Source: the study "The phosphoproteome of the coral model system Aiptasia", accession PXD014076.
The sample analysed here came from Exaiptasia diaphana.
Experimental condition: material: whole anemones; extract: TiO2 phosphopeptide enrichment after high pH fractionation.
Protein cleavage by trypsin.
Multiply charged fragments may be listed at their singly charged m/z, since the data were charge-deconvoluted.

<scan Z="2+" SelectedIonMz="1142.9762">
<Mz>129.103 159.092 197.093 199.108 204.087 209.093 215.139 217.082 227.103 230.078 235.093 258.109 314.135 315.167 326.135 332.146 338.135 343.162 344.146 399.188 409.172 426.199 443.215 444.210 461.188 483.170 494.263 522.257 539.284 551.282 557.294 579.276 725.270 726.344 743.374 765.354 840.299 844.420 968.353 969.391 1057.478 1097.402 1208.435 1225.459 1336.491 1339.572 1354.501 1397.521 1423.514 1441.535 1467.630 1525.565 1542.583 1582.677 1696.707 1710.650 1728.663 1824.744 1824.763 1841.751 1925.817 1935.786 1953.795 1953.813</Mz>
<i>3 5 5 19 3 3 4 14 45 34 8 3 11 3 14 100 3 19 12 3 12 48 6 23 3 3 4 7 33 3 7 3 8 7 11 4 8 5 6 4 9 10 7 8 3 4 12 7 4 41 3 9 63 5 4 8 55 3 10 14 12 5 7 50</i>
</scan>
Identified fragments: 235.093 = y2 +ES | 332.146 = y3 +P | 461.188 = y4 +E | 840.299 = y7 +D(na)NQ | 968.353 = y8 +Q | 1097.402 = y9 +E | 1225.459 = y10 +Q | 1354.501 = y11 +E | 1441.535 = y12 +S | 1542.583 = y13 +T | 1728.663 = y14 +W | 1841.751 = y15 +L | 230.078 = b2 +DN | 343.162 = b3 +L | 444.210 = b4 +T | 557.294 = b5 +L | 743.374 = b6 +W | 844.420 = b7 +T | 1582.677 = b13 | 1696.707 = b14 +N | 1824.763 = b15 +Q | 1953.813 = b16 +E | 217.082 = y2-H2O | 314.135 = y3-H2O | 1208.435 = y10-NH3 | 1336.491 = y11-H2O | 1423.514 = y12-H2O | 1525.565 = y13-NH3 | 1710.650 = y14-H2O | 326.135 = b3-NH3 | 426.199 = b4-H2O | 539.284 = b5-H2O | 726.344 = b6-NH3 | 1935.786 = b16-H2O | 315.167 = a3 | 1925.817 = a16 | 199.108 = internal EP-CO | 209.093 = internal EP-H2O | 215.139 = internal LT | 227.103 = internal EP | 258.109 = internal EQ | 159.092 = W immonium
Suggested sequence: DNLTLWTSEQEQDNQEPES plus a sodium ion in place of a proton (+21.982 Da), site not determined (90%)
Protein: 14-3-3 domain-containing protein (A0A913XFX7) | Species: Exaiptasia diaphana